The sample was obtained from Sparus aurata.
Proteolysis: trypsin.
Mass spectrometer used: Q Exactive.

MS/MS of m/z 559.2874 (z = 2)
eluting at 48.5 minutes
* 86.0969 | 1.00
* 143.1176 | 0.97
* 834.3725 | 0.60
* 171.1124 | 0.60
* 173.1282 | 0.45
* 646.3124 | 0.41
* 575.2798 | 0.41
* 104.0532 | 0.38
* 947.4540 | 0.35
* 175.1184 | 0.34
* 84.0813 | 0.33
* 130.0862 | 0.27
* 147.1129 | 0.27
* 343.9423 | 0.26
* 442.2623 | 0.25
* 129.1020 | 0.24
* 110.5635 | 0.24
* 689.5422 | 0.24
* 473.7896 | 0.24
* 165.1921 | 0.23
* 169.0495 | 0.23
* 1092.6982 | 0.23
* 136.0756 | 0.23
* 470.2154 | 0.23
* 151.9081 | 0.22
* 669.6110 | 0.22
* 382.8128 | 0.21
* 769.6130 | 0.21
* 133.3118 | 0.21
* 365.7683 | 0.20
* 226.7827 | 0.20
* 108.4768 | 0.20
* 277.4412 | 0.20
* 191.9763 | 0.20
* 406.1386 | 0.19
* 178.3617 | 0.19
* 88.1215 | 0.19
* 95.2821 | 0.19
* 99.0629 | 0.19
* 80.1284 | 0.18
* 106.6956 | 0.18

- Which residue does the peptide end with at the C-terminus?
  Arginine, R.

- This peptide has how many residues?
  The peptide has 11 residues.

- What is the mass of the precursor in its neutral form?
  Neutral mass: 1116.560 Da; formula: (m/z − 1.00728) × 2.

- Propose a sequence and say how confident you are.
  1) AVLGMAAEAER (near certain)

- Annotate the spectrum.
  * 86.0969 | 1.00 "immonium L/I"
* 143.1176 | 0.97 "a2+"
* 834.3725 | 0.60 "y8+"
* 171.1124 | 0.60 "b2+"
* 173.1282 | 0.45 "?"
* 646.3124 | 0.41 "y6+"
* 575.2798 | 0.41 "y5+"
* 104.0532 | 0.38 "immonium M"
* 947.4540 | 0.35 "y9+"
* 175.1184 | 0.34 "y1+"
* 84.0813 | 0.33 "?"
* 130.0862 | 0.27 "?"
* 147.1129 | 0.27 "?"
* 343.9423 | 0.26 "?"
* 442.2623 | 0.25 "?"
* 129.1020 | 0.24 "?"
* 110.5635 | 0.24 "?"
* 689.5422 | 0.24 "?"
* 473.7896 | 0.24 "?"
* 165.1921 | 0.23 "?"
* 169.0495 | 0.23 "?"
* 1092.6982 | 0.23 "?"
* 136.0756 | 0.23 "?"
* 470.2154 | 0.23 "?"
* 151.9081 | 0.22 "?"
* 669.6110 | 0.22 "?"
* 382.8128 | 0.21 "?"
* 769.6130 | 0.21 "?"
* 133.3118 | 0.21 "?"
* 365.7683 | 0.20 "?"
* 226.7827 | 0.20 "?"
* 108.4768 | 0.20 "?"
* 277.4412 | 0.20 "?"
* 191.9763 | 0.20 "?"
* 406.1386 | 0.19 "?"
* 178.3617 | 0.19 "?"
* 88.1215 | 0.19 "?"
* 95.2821 | 0.19 "?"
* 99.0629 | 0.19 "?"
* 80.1284 | 0.18 "?"
* 106.6956 | 0.18 "?"